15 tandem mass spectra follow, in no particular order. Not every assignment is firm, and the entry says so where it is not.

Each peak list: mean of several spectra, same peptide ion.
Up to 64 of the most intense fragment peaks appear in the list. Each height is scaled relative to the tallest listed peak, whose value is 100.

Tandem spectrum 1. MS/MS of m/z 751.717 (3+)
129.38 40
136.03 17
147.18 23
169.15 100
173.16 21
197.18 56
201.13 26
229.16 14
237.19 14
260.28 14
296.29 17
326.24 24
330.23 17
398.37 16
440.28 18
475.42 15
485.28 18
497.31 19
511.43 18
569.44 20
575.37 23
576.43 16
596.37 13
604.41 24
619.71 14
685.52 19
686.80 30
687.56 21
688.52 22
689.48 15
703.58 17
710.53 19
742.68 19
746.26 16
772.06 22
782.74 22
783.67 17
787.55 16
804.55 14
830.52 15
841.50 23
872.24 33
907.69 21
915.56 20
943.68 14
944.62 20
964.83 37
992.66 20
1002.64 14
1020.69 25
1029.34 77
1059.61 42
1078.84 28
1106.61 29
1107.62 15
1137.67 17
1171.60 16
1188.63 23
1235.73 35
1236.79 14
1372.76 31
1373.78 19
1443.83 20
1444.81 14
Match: PVENATVVAHENSTTVENTLK, 99%
Formula: C95H157N27O36
Intensity explained: 53%
Residues the ladder does not order: T6-V7, S13-T14, N18-T19
Fragment annotation: y1 at 147.18, a2 at 169.15, b2 at 197.18, y2 at 260.28, b3 at 326.24, b4 at 440.28, y4 at 475.42, b5 at 511.43, y5 at 604.41, y6-H2O at 685.52, y12++ at 686.80, y6 at 703.58, y14++ at 772.06, y7 at 804.55, y16++ at 872.24, y17++ at 907.69, y18++ at 964.83, y9 at 992.66, y19++ at 1029.34, y20++ at 1078.84, y10 at 1106.61, y10 M+1 at 1107.62, y11 at 1235.73, y11 M+1 at 1236.79, y12 at 1372.76, y12 M+1 at 1373.78, y13 at 1443.83, y13 M+1 at 1444.81

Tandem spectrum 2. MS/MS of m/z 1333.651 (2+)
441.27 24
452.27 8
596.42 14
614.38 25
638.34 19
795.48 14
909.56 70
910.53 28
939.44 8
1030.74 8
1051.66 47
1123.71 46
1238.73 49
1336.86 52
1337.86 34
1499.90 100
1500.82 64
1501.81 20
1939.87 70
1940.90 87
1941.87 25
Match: LGEGALDAPEDVYVDAAAGGALYTATR, 60%; or anything else, 40%
Fragment annotation: b7-H2O at 638.34, y7 at 795.48, y9 at 909.56, y9 M+1 at 910.53, y11 at 1051.66, y14 at 1336.86, y14 M+1 at 1337.86, y15 at 1499.90, y15 M+1 at 1500.82, y19 at 1939.87, y19 M+1 at 1940.90

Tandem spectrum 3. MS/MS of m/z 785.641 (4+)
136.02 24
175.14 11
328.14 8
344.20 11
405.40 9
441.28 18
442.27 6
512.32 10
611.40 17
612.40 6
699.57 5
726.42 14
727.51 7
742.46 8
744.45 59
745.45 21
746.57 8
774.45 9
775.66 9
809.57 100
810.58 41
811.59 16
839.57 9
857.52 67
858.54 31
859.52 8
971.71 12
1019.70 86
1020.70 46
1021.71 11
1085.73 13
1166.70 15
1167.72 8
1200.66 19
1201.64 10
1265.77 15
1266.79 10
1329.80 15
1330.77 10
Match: LHGSYDALLDDPDIDAVYM(+15.99)PLPTSLHVR, 90%
Formula: C140H215N35O45S
Intensity explained: 79%
Residues the ladder does not order: L1-A7, L9-D11, P12-V17, P20-L21, P22-T23, S24-V27
Fragment annotation: Imm-Y at 136.02, y1 at 175.14, y7++ at 405.40, y5 at 611.40, y5 M+1 at 612.40, b7-H2O at 726.42, b7-H2O M+1 at 727.51, b7 at 744.45, b7 M+1 at 745.45, y7 at 809.57, y7 M+1 at 810.58, b8-H2O at 839.57, b8 at 857.52, b8 M+1 at 858.54, y9 at 1019.70, y9 M+1 at 1020.70, y19++ or b10 at 1085.73, y10 at 1166.70, y10 M+1 at 1167.72, b11 at 1200.66, b11 M+1 at 1201.64, y11 at 1329.80, y11 M+1 at 1330.77

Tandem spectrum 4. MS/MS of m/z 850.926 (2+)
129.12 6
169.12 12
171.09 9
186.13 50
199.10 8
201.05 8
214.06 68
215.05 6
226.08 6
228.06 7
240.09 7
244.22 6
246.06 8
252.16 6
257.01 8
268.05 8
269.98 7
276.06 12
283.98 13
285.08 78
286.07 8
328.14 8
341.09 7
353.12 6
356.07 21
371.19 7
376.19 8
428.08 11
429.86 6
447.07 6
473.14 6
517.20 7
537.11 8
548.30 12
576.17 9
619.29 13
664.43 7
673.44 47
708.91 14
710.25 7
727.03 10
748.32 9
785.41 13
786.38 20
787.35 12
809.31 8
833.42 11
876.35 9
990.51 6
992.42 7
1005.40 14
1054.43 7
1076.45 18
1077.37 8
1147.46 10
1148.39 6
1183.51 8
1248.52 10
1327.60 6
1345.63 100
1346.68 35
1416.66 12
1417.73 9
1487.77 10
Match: NVAAPTAAEQEATASAAK, 99%
Formula: C70H117N21O28
Intensity explained: 71%
Residues the ladder does not order: N1-V2, S15-K18
Fragment annotation: y1-H2O at 129.12, a2 at 186.13, y2-NH3 at 201.05, b2 at 214.06, a3 at 257.01, b3-NH3 at 268.05, b3 at 285.08, a4 at 328.14, b4 at 356.07, y4 at 376.19, y9-H2O++ at 429.86, y5 at 447.07, b6-NH3 at 537.11, y6 at 548.30, y7 at 619.29, y14-H2O++ at 664.43, y14++ at 673.44, y15++ at 708.91, y8 at 748.32, y9 at 876.35, y10 at 1005.40, a11 at 1054.43, y11 at 1076.45, y11 M+1 at 1077.37, y12 at 1147.46, y12 M+1 at 1148.39, y13 at 1248.52, y14-H2O at 1327.60, y14 at 1345.63, y14 M+1 at 1346.68, y15 at 1416.66, y15 M+1 at 1417.73, y16 at 1487.77

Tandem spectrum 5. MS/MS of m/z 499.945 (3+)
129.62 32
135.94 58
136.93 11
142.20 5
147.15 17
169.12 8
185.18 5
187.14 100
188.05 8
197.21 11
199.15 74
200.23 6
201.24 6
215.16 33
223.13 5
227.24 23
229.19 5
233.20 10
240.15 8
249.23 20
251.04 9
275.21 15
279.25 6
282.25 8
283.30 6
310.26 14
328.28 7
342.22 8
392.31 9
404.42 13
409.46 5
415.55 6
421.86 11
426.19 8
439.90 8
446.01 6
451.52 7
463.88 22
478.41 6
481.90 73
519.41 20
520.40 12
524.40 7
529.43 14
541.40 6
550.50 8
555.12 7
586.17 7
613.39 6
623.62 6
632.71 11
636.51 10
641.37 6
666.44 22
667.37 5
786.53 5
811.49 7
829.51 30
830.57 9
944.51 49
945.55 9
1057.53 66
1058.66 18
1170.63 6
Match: LLTLLDYFDEKK, 99%
Formula: C71H112N14O21
Intensity explained: 45%
Residues the ladder does not order: none
Fragment annotation: y1 at 147.15, a2 at 199.15, b2 at 227.24, y2 at 275.21, b3-H2O at 310.26, b3 at 328.28, y3 at 404.42, y6++ at 415.55, y7-H2O++ at 463.88, y4 at 519.41, y8++ at 529.43, y9++ at 586.17, y10++ at 636.51, y5 at 666.44, y5 M+1 at 667.37, y6-H2O at 811.49, y6 at 829.51, y6 M+1 at 830.57, y7 at 944.51, y7 M+1 at 945.55, y8 at 1057.53, y8 M+1 at 1058.66, y9 at 1170.63

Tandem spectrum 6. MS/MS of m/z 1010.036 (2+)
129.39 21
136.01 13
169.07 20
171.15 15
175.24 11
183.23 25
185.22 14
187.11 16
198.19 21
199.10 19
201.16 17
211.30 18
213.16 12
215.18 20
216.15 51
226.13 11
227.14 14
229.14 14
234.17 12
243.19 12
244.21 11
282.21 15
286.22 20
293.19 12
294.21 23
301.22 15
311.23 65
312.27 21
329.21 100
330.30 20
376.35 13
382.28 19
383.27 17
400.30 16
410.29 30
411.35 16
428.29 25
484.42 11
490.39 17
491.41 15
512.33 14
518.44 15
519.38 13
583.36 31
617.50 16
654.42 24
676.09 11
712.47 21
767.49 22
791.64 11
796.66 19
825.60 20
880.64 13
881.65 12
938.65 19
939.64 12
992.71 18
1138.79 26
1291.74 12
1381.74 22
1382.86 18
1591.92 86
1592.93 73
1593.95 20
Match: QSLVPLGSVEELLAAYDSK, 99%
Formula: C90H147N21O31
Intensity explained: 50%
Residues the ladder does not order: Q1-S2, P5-L6, G7-V9, Y16-D17, S18-K19
Fragment annotation: Imm-Y at 136.01, b2-H2O at 198.19, b2 at 216.15, y2 at 234.17, a3 at 301.22, b3-H2O at 311.23, b3 at 329.21, a4 at 400.30, b4-H2O at 410.29, b4 at 428.29, y4 at 512.33, y5 at 583.36, y6 at 654.42, y7 at 767.49, y15++ at 796.66, y8 at 880.64, y10 at 1138.79, y13 at 1381.74, y13 M+1 at 1382.86, y15 at 1591.92, y15 M+1 at 1592.93

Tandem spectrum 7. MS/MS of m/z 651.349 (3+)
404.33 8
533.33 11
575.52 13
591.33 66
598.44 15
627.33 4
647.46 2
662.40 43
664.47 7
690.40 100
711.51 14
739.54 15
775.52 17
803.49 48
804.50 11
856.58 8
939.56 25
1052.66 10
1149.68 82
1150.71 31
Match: RAESM(+15.99)VLPLEFLQQFK, 90%
Formula: C89H142N22O25S
Intensity explained: 88%
Residues the ladder does not order: R1-M5, E10-K16
Fragment annotation: y3-H2O at 404.33, y4-NH3 at 533.33, y9++ at 575.52, b5 at 591.33, a6 at 662.40, b6 at 690.40, a7 at 775.52, b7 at 803.49, b7 M+1 at 804.50, y7 at 939.56, y8 at 1052.66, y9 at 1149.68, y9 M+1 at 1150.71

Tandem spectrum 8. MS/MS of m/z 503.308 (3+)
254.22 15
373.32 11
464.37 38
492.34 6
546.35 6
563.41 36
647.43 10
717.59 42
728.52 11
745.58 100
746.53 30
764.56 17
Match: PRPLPALVTYRPK, 90%
Formula: C71H118N20O16
Intensity explained: 78%
Residues the ladder does not order: P1-R2, P3-L4, P5-L7, V8-T9, Y10-K13
Fragment annotation: b2 at 254.22, b7++ or y6-H2O++ at 373.32, b4 at 464.37, y4 at 563.41, y5-NH3 at 647.43, b7-NH3 at 728.52, b7 at 745.58, b7 M+1 at 746.53

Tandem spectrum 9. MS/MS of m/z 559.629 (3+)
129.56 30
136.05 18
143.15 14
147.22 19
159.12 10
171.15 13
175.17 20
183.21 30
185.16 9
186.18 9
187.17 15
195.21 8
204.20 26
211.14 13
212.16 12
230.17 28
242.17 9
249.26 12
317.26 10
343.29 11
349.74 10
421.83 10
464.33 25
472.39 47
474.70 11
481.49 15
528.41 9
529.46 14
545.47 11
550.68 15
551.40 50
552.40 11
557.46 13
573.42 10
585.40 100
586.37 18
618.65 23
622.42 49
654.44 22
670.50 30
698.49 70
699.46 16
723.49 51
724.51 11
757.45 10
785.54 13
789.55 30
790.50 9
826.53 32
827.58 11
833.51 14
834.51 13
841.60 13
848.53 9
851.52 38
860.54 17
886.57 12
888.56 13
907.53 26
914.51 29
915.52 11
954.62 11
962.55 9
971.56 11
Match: RADELLQQTASFAAR, 99%
Formula: C71H117N23O24
Intensity explained: 49%
Residues the ladder does not order: R1-D3
Fragment annotation: y1 at 175.17, y3 at 317.26, b3 at 343.29, b6++ at 349.74, y4 at 464.33, b4 at 472.39, b9++ at 528.41, y5 at 551.40, y5 M+1 at 552.40, b5 at 585.40, b5 M+1 at 586.37, y6 at 622.42, a6 at 670.50, b6 at 698.49, b6 M+1 at 699.46, y7 at 723.49, y7 M+1 at 724.51, b7 at 826.53, b7 M+1 at 827.58, y8 at 851.52, b8 at 954.62

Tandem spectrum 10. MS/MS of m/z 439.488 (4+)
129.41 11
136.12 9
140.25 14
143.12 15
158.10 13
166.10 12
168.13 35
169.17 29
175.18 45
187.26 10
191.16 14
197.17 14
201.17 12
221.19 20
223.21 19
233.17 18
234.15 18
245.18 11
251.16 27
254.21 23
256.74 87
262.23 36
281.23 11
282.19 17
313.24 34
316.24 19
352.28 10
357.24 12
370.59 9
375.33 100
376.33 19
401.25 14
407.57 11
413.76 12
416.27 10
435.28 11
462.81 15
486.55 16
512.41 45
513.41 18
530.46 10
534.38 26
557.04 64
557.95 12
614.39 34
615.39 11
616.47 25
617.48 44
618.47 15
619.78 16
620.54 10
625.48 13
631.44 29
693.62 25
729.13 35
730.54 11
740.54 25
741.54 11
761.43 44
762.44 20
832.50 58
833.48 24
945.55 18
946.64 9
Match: QGIAFGRPTSDIHISR, 99%
Formula: C76H123N25O23
Intensity explained: 45%
Residues the ladder does not order: Q1-I3, F5-R7, P8-S10
Fragment annotation: a2 or y1-NH3 at 158.10, b2-H2O at 168.13, y1 at 175.18, y2-NH3 at 245.18, y4++ at 256.74, y2 at 262.23, b3-H2O at 281.23, b3-NH3 at 282.19, y5++ at 313.24, b4-H2O at 352.28, y3 at 375.33, y3 M+1 at 376.33, prec-H2O++++ at 435.28, y4 at 512.41, b11-H2O++ at 557.04, y5 at 625.48, y12++ at 693.62, y13++ at 729.13, b7 at 730.54, y6 at 740.54, y6 M+1 at 741.54

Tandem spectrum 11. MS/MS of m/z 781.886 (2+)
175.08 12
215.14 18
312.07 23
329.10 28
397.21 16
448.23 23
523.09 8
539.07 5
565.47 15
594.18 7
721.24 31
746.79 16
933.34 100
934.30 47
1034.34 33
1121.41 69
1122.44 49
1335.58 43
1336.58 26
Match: QVTISTPDASDSVSR, 99%
Formula: C63H107N19O27
Intensity explained: 85%
Residues the ladder does not order: Q1-V2, P7-D8, A9-D11, S12-S14
Fragment annotation: y1 at 175.08, b3-NH3 at 312.07, b3 at 329.10, y4 at 448.23, y7 at 721.24, y9 at 933.34, y9 M+1 at 934.30, y10 at 1034.34, y11 at 1121.41, y11 M+1 at 1122.44, y13 at 1335.58, y13 M+1 at 1336.58

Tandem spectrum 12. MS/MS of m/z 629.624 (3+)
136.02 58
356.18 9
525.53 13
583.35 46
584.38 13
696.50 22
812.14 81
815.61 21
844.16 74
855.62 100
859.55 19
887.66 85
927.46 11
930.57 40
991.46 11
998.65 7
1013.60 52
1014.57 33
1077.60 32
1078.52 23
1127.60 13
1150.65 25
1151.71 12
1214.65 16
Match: LSGGGDWHM(+15.99)AYIC(+57.02)LYK, 98%
Formula: C85H123N21O24S2
Intensity explained: 55%
Residues the ladder does not order: G4-W7, C13-K16
Fragment annotation: Imm-Y at 136.02, y4 at 583.35, y4 M+1 at 584.38, y5 at 696.50, y13++ at 815.61, y14++ at 844.16, y6 at 859.55, y15++ at 887.66, y7 at 930.57, y8 at 1077.60, y8 M+1 at 1078.52, y9 at 1214.65

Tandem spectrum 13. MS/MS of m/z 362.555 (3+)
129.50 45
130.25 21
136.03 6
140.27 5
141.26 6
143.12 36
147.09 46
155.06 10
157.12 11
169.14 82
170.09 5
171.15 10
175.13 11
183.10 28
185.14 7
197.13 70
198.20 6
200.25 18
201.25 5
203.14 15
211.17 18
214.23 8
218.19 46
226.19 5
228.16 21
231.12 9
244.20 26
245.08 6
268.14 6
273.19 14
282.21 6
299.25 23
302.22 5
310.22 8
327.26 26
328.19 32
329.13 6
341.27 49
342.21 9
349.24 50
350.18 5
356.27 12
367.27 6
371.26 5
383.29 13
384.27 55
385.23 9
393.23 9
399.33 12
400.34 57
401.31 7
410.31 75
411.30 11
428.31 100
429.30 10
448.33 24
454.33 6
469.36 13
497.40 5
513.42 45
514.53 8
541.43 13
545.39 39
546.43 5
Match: RAVTIPVMAK, 99%
Formula: C48H88N14O12S
Intensity explained: 41%
Residues the ladder does not order: R1-A2
Fragment annotation: y1 at 147.09, y3++ at 175.13, a2 or y2-H2O at 200.25, b2-NH3 at 211.17, y2 at 218.19, b2 at 228.16, y5++ at 273.19, a3 at 299.25, b3-NH3 at 310.22, b3 at 327.26, y3 at 349.24, y3 M+1 at 350.18, b4-H2O at 410.31, b4 at 428.31, b4 M+1 at 429.30, y4 at 448.33, b5 at 541.43, y5 at 545.39, y5 M+1 at 546.43

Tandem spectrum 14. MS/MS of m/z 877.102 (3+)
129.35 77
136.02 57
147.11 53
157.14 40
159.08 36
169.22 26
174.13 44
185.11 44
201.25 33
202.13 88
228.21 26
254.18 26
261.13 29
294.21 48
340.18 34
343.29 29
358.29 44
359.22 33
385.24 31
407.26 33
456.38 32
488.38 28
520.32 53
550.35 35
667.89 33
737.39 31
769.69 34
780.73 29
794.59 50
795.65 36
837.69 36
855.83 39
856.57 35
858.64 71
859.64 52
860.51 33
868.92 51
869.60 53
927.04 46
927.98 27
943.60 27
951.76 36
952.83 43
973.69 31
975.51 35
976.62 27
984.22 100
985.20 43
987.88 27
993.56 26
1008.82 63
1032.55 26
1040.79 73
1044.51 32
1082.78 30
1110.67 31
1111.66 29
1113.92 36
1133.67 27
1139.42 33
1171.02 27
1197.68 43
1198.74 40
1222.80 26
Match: NSSNFLNDEALQVSHDPQILLM(+15.99)K, 99%
Formula: C113H181N31O39S
Intensity explained: 38%
Residues the ladder does not order: N1-S2, N4-F5, E9-A10, L11-V13, P17-I19
Fragment annotation: y1 at 147.11, a2 at 174.13, b2 at 202.13, a3 at 261.13, y2 at 294.21, y3 at 407.26, y4 at 520.32, b5 at 550.35, y13++ at 769.69, y7 at 858.64, y15++ at 869.60, y16++ at 927.04, y8 at 973.69, y17++ at 984.22, a9 at 993.56, y18++ at 1040.79, y9 at 1110.67, y20++ at 1171.02, y10 at 1197.68, y10 M+1 at 1198.74

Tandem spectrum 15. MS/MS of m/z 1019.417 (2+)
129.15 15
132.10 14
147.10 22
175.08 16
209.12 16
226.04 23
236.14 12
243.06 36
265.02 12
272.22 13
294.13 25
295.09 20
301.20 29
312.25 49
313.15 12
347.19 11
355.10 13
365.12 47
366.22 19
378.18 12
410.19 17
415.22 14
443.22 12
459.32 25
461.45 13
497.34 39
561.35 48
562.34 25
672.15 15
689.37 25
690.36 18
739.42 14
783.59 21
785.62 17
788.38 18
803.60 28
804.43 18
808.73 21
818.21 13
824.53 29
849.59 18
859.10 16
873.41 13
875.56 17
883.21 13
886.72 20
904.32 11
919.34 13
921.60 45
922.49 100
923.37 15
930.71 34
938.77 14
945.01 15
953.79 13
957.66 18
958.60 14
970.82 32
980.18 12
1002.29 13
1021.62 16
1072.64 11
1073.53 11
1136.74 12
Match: NQS(+79.97)FDDDDFANKPVAM(+15.99)K, 99%
Formula: C83H125N22O34PS
Intensity explained: 29%
Residues the ladder does not order: N1-Q2, F4-D5, F9-N11, P13-V14
Fragment annotation: y1-H2O at 129.15, y1 at 147.10, b2-NH3 at 226.04, b2 at 243.06, y2 at 294.13, b3-H3PO4 at 312.25, y3-H2O at 347.19, y3 at 365.12, b3 at 410.19, y5 at 561.35, b5 at 672.15, y6 at 689.37, b8-H3PO4 at 919.34, prec-H3PO4++ at 970.82, y9 at 1021.62

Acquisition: Derived from Zea mays. Ions fragmented via HCD. Expect fragment mass errors of up to 0.5 m/z.